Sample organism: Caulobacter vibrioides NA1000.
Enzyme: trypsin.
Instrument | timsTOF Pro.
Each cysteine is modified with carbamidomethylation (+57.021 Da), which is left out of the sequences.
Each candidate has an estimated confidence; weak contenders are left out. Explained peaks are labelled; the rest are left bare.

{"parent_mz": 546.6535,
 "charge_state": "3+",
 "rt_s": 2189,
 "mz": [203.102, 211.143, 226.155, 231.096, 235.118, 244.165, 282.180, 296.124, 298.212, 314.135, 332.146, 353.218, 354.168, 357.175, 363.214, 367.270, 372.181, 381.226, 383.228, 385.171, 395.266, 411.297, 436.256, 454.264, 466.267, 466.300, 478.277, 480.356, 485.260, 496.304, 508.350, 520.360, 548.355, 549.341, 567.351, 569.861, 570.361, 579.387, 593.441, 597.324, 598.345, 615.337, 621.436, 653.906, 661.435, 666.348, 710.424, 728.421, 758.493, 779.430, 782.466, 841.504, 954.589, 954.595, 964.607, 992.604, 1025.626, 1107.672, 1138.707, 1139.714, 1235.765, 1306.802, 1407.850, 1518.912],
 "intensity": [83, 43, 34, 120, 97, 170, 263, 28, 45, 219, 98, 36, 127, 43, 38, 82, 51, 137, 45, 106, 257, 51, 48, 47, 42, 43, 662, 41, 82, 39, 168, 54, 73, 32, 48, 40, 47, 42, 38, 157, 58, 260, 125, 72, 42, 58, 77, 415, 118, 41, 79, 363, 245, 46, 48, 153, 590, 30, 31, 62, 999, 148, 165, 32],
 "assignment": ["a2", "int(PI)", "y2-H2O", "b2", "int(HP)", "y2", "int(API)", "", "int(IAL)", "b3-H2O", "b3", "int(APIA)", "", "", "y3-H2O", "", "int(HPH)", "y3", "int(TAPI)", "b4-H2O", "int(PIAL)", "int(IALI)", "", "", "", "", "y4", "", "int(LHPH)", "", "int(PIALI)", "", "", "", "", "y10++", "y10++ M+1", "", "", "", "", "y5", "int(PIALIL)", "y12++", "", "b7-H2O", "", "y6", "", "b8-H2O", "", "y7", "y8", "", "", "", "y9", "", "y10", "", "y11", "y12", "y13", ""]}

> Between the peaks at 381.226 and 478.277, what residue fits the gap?
A gap of 97.051 fits proline (P), residue mass 97.053.

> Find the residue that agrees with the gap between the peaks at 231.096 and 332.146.
That is a gap of 101.050, so it matches threonine (T) (residue mass 101.048).

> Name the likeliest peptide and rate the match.
TETAPIALILHPHPK (confident)

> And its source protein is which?
Alpha/beta hydrolase family protein (CCNA_01943, A0A0H3C8L2), residues 22 to 36.

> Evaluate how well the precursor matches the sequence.
The calculated value is m/z 546.6506, and the resulting error is +5.2 ppm.

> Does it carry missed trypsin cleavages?
Missed cleavages: none.